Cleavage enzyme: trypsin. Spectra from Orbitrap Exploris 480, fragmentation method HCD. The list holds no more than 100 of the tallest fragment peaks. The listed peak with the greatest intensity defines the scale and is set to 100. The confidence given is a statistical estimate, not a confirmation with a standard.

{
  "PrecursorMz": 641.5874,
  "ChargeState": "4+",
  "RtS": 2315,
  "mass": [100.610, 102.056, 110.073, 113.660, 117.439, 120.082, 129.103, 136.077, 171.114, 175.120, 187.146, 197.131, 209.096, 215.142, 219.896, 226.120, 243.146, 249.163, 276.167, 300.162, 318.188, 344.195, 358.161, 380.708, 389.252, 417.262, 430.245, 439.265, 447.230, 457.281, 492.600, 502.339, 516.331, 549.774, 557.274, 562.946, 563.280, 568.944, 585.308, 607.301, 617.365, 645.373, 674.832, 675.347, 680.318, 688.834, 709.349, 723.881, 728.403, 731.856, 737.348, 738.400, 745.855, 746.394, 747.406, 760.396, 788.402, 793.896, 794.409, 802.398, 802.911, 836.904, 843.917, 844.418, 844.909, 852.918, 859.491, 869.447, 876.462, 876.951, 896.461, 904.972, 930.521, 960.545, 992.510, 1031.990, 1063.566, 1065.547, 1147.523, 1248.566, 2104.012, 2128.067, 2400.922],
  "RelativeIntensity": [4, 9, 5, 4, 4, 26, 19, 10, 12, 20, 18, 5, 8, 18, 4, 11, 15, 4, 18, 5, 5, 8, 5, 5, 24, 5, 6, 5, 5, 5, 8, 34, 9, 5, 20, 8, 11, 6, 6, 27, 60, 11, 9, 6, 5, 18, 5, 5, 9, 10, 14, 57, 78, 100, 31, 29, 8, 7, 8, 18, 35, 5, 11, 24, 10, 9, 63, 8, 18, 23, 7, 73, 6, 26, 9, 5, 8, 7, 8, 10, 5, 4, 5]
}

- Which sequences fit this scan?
  NKTIIEDHFDYNLTLEDLLTR
Chance of being right: 99%
Other contenders: none

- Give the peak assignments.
  102.056	E immonium
110.073	H immonium
120.082	F immonium
136.077	Y immonium
175.120	y1
187.146	internal TI-CO
197.131	internal TI-H2O
215.142	internal TI
226.120	b2-NH3
243.146	b2
276.167	y2
344.195	b3
358.161	internal IED
389.252	y3
430.245	y7++
439.265	b4-H2O
457.281	b4
502.339	y4
549.774	b9++
568.944	b14+++
607.301	b10++
617.365	y5
680.318	b11-NH3++
688.834	b11++
728.403	y6-H2O
737.348	b12-NH3++
745.855	b12++
746.394	y6
793.896	b13-NH3++
802.398	b13++
843.917	b14-H2O++
844.418	b14-NH3++
852.918	b14++
859.491	y7
960.545	y8

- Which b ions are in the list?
  b2, b3, b4, b9, b10, b11, b12, b13 and b14.

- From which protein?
  UTP--glucose-1-phosphate uridylyltransferase (galU, A0A4P6HL27, Solidesulfovibrio carbinolicus), residues 59 to 79.

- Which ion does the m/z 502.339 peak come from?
  Ion: y4. m/z: 502.339. Corresponds to the last 4 residues (LLTR), charge 1+.

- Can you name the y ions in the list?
  y1, y2, y3, y4, y5, y6, y7 and y8.